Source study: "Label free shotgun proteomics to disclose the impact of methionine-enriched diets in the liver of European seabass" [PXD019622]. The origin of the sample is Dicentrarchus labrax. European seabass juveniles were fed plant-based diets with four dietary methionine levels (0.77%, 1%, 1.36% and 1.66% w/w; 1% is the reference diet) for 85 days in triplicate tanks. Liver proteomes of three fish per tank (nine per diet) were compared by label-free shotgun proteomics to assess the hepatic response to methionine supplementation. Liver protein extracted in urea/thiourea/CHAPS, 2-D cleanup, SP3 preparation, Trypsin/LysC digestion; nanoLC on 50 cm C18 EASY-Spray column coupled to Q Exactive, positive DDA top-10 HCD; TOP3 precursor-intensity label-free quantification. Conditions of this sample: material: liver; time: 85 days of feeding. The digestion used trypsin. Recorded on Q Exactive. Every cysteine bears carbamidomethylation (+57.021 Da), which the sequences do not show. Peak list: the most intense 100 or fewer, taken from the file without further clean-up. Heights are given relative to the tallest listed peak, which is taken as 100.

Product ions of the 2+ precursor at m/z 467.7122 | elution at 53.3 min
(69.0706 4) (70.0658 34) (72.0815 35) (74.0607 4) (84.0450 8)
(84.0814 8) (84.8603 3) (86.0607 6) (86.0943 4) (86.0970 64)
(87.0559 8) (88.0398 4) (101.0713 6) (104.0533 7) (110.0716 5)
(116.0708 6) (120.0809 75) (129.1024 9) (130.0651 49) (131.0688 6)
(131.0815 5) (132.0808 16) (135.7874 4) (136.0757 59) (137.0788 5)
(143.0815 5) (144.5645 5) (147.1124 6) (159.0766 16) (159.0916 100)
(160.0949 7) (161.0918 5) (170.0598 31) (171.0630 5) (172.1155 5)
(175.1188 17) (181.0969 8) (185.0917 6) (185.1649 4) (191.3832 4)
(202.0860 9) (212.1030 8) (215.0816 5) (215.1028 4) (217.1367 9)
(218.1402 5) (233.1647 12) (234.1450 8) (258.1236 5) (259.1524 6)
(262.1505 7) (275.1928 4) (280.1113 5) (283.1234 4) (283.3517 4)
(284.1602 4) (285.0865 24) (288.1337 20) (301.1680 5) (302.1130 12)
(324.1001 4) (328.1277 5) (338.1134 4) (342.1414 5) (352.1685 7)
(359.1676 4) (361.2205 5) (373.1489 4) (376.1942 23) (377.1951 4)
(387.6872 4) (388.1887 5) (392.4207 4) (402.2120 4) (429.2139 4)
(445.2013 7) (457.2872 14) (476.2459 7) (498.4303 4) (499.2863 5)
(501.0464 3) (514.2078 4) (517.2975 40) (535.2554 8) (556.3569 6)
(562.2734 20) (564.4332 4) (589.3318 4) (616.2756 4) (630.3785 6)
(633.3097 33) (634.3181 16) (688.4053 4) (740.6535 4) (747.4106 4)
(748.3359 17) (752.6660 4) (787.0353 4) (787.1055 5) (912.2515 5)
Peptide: WDAWNSR (secure)
Molecular formula: C42H55N13O12; Mass error: +0.6 ppm; Intensity explained: 24%; Cleavages seen: 6 of 6; Source protein: Acyl-CoA binding domain containing 7 (A0A8C4I8X7); Location: 59-65; Measured neutral mass: 933.410 Da; Residues whose order the peaks leave open: none
Identified fragments: 87.0559: imm. N; 88.0398: imm. D; 159.0916: imm. W; 160.0949: imm. W isotope; 175.1188: y1; 262.1505: y2; 302.1130: b2; 359.1676: y3-NH3; 373.1489: b3; 376.1942: y3; 377.1951: y3 isotope; 562.2734: y4; 633.3097: y5; 634.3181: y5 isotope; 748.3359: y6